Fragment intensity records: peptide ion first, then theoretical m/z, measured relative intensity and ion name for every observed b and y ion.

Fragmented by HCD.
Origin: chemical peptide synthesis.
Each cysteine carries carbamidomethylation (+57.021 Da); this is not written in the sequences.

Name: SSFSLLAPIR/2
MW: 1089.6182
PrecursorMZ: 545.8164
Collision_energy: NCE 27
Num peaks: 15
175.0713 10 b2
175.1190 4 y1
322.1397 8 b3
341.7342 3 y6^2+
385.2558 37 y3
409.1718 10 b4
456.2929 80 y4
458.7844 6 y8^2+
522.2559 6 b5
569.3770 100 y5
635.3399 3 b6
682.4610 30 y6
706.3770 1 b7
769.4930 46 y7
916.5615 11 y8

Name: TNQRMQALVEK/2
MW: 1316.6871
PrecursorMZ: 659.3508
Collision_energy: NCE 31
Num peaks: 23
147.1128 52 y1
216.0979 4 b2
276.1554 61 y2
375.2238 37 y3
380.1819 8 b6^2+
415.7005 47 b7^2+
472.2426 30 b8^2+
488.3079 9 y4
500.2576 7 b4
521.7767 9 b9^2+
551.8055 8 y9^2+
559.3450 9 y5
586.2980 2 b10^2+
608.8270 4 y10^2+
631.2980 6 b5
687.4036 3 y6
759.3566 16 b6
818.4440 5 y7
830.3937 55 b7
943.4778 100 b8
1042.5463 90 b9
1102.6038 4 y9
1171.5889 64 b10

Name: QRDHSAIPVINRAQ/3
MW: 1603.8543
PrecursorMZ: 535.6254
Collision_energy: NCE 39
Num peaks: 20
147.0764 3 y1
218.1135 2 y2
269.1300 30 b4^2+
285.1670 2 b2
312.6461 60 b5^2+
348.1646 32 b6^2+
374.2146 3 y3
399.2350 10 y7^2+
400.1939 10 b3
404.7067 4 b7^2+
453.2330 1 b8^2+
488.2576 16 y4
537.2528 12 b4
601.3416 58 y5
624.2849 7 b5
695.3220 37 b6
700.4100 33 y6
797.4628 100 y7
808.4060 12 b7
910.5469 2 y8

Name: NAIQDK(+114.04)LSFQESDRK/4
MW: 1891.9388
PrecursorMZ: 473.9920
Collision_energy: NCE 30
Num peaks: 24
147.1128 10 y1
152.1106 6 y2^2+
169.0958 3 y4^3+
186.0873 26 b2
253.1401 4 y4^2+
299.1714 17 b3
303.2139 21 y2
381.6907 14 y6^2+
418.2408 9 y3
455.2249 38 y7^2+
498.7409 100 y8^2+
505.2729 35 y4
532.2655 7 y12^3+
555.2829 58 y9^2+
569.9602 14 y13^3+
593.6392 5 y14^3+
634.3155 59 y5
676.3519 16 y10^2+
733.8654 27 y11^2+
762.3741 40 y6
797.8947 22 y12^2+
909.4424 12 y7
996.4745 19 y8
1109.5586 5 y9